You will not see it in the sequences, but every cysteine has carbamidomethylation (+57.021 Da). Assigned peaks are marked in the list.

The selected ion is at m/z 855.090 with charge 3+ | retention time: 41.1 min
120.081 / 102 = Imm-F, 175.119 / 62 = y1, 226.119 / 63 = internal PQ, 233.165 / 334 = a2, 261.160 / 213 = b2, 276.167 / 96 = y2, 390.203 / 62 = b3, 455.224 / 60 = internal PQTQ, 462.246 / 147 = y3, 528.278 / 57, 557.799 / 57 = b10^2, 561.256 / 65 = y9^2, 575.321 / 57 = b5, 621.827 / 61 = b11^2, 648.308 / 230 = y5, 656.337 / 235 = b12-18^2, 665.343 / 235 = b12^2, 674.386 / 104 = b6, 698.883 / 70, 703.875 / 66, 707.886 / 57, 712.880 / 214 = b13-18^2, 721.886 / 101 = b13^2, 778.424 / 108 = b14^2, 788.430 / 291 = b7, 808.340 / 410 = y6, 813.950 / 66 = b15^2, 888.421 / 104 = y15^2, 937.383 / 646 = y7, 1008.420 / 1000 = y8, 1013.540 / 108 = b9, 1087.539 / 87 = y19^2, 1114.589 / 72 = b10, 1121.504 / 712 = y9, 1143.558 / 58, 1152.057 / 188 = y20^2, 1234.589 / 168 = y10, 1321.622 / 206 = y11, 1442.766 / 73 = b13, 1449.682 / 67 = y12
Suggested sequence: LFEGKVNPQTQSLLAECGEWTR 99%
Calculated mass: 2562.2537 Da | Cleavages seen: 17 of 21 | Observed mass: 2562.248 Da | Residues whose order the peaks leave open: L1-F2, G4-K5, P8-Q9, G18-E19

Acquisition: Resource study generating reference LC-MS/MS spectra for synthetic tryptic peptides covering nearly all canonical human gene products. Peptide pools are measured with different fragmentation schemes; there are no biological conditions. Sample details: run type: standard. Method used for fragmentation: HCD. Sample: chemically synthesised peptides.